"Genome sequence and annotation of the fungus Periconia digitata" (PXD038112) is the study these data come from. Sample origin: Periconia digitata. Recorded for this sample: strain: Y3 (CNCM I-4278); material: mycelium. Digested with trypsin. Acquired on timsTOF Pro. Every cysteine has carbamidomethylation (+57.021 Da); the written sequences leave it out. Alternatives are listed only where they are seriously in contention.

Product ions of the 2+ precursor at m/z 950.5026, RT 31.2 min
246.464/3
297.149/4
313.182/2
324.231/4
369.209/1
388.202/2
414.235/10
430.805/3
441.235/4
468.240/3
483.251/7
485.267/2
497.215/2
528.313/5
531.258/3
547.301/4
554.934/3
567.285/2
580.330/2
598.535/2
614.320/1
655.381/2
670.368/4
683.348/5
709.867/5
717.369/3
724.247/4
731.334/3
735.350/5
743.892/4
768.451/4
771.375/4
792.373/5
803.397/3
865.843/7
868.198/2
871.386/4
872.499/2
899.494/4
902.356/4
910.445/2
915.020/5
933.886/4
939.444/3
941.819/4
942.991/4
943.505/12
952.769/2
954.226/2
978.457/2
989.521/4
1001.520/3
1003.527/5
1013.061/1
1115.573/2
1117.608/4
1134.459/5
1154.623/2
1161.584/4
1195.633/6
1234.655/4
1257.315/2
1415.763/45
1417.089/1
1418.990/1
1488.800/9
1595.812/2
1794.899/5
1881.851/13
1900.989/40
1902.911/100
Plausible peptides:
* TNVVAPGFIDTPTNAGVVK	60%
Peak identities: b3-18 297.149 | b4 414.235 | b5-17 468.240 | b5 485.267 | y15(2+) 743.892 | b9 899.494 | y10 1001.520 | b11 1115.573 | y14 1415.763